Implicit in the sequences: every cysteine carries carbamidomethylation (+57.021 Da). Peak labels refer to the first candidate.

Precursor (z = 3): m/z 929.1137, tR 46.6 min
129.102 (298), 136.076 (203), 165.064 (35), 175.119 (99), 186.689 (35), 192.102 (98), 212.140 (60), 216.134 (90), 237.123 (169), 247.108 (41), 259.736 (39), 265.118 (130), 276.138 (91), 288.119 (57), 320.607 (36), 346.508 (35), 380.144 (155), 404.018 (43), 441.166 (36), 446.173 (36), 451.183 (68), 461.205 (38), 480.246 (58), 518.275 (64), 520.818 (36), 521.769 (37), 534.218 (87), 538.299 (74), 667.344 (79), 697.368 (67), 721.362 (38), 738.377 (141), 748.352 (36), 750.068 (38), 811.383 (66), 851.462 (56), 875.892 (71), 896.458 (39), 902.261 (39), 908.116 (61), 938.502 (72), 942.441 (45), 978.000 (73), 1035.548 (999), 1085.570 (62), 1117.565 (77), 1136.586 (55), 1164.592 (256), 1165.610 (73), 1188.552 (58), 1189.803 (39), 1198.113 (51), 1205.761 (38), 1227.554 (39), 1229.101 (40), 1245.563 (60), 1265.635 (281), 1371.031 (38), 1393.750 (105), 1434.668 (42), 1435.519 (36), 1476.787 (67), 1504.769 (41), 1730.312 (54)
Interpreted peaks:
  175.119 y1 +R
  538.299 y4 +YTV
  667.344 y5 +E
  738.377 y6 +A
  851.462 y7 +I
  938.502 y8 +S
  1035.548 y9 +P
  518.275 y9++
  1164.592 y10 +E
  1265.635 y11 +T
  1393.750 y12 +K
  697.368 y12++
  1117.565 y19++
  265.118 b2 +YT
  380.144 b3 +D
  451.183 b4 +A
  1245.563 b11
  811.383 b14++ +M(ox)KT
  875.892 b15++ +E
  721.362 y6-NH3
  247.108 b2-H2O
  534.218 b5-H2O
  1227.554 b11-H2O
  237.123 a2
  216.134 internal-SK
  276.138 internal-M(ox)K
  288.119 internal-TDA
  480.246 internal-TSKY
  136.076 imm(Y)
Proposed peptide: YTDATSKYESVM(ox)KTEPSIAEYTVR
Chance of being right: 99%
Other possibilities: none in contention
Calculated monoisotopic mass: 2784.3164 Da
Matched intensity: 67%
Source protein: DnaJ homolog subfamily C member 3 (DNAJC3, Q13217)
Residues the ladder does not order: Y1-T2, S6-V11, Y21-V23

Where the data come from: Biological source: Homo sapiens. Enzymatic digestion was performed using trypsin. MS/MS fragmentation: HCD.